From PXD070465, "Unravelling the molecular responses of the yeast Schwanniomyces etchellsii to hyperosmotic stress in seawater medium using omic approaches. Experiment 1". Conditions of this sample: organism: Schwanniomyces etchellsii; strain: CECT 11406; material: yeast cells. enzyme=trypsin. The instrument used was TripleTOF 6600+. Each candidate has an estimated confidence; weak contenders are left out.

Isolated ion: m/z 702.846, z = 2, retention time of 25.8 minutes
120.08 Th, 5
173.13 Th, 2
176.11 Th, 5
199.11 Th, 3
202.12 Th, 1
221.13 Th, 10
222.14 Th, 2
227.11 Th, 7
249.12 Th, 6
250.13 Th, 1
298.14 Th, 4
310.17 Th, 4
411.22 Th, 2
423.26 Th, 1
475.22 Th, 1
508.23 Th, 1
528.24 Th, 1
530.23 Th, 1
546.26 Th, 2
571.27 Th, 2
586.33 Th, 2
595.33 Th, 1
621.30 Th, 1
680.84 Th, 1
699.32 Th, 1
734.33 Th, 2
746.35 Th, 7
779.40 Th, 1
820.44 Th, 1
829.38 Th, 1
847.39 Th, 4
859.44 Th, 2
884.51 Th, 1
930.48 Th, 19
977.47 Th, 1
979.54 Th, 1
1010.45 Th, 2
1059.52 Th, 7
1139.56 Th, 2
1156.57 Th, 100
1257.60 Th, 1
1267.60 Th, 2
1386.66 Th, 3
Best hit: FTPEAIC[+57.0215]YIYK
Confidence: very high, 99%
Modified residues: carbamidomethylation on C7 | Elemental formula: C67H97N13O18S | Share of listed intensity explained: 80% | Backbone bonds with an ion: 9 of 10 | Observed mass: 1403.677 Da | Order taken from the database: Y10-K11
Fragment annotation: 120.08 -> Imm-F | 199.11 -> int TP | 221.13 -> a2 | 249.12 -> b2 | 298.14 -> int PEA | 310.17 -> y2 | 423.26 -> y3 | 475.22 -> b4 | 508.23 -> int AIC[+57.0215]Y | 528.24 -> b5-H2O | 546.26 -> b5 | 586.33 -> y4 | 746.35 -> y5 | 859.44 -> y6 | 930.48 -> y7 | 1059.52 -> y8 | 1139.56 -> y9-NH3 | 1156.57 -> y9 | 1257.60 -> y10